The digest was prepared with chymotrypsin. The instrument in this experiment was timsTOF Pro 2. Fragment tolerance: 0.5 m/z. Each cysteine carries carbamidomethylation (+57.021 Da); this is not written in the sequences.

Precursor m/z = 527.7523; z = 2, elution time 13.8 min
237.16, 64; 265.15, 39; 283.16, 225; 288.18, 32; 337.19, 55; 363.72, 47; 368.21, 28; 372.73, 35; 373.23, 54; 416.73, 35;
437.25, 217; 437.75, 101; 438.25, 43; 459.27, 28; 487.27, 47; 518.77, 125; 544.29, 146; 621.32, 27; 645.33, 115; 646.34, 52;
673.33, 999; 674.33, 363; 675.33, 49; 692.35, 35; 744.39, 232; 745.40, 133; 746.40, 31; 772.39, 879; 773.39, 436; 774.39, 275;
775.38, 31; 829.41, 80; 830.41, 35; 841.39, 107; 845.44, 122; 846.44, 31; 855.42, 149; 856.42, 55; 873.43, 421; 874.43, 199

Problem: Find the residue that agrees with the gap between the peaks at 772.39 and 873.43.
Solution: For a gap of 101.04, the match is threonine (T), with residue mass 101.05.

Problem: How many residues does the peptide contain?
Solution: 9 residues.

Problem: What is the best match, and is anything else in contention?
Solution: MRQAGEVTY [very high, 99%]

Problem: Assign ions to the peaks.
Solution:
| m/z | ion |
|---|---|
| 673.33 | b6 |
| 772.39 | b7 |
| 773.39 | b7 iso1 |
| 873.43 | b8 |
| 674.33 | b6 iso1 |
| 744.39 | a7 |
| 283.16 | y2 |
| 437.25 | b8(2+) |
| 874.43 | b8 iso1 |
| 855.42 | b8-H2O |
| 544.29 | b5 |
| 518.77 | parent-H2O(2+) |
| 845.44 | a8 |
| 645.33 | a6 |
| 487.27 | b4 |
| 265.15 | y2-H2O |
| 288.18 | b2 |
| 459.27 | a4 |
| 621.32 | y6-H2O |